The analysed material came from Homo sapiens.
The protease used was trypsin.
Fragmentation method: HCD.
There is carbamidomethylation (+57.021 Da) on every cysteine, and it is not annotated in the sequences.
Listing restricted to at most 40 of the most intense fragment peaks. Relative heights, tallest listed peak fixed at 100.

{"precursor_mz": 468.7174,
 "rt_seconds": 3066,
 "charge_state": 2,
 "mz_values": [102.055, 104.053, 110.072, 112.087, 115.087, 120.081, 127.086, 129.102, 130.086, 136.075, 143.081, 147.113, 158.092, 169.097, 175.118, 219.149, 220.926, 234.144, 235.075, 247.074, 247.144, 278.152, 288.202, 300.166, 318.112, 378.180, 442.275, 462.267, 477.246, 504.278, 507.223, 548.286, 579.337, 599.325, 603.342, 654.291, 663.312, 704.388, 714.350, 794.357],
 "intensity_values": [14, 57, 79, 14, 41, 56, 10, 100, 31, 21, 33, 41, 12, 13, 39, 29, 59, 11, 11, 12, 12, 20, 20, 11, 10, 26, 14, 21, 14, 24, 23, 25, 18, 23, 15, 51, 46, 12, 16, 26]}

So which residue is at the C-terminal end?
K = lysine.

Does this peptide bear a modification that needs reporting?
Negative.

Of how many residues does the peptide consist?
Residues: 9.

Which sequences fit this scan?
AAMDAVCAK (0.99)

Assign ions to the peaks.
104.053 is M immonium, 115.087 is a2+, 129.102 is y1-H2O+, 130.086 is y1-NH3+, 143.081 is b2+, 147.113 is y1+, 318.112 is AMD internal, 378.180 is y3+, 477.246 is y4+, 548.286 is y5+, 663.312 is y6+, 794.357 is y7+

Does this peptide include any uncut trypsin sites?
No.

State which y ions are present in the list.
y1, y3, y4, y5, y6 and y7.

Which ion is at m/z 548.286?
The peak at m/z 548.286 comes from y5+, that is, the last 5 residues (AVCAK), charge 1+.

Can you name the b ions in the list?
b2.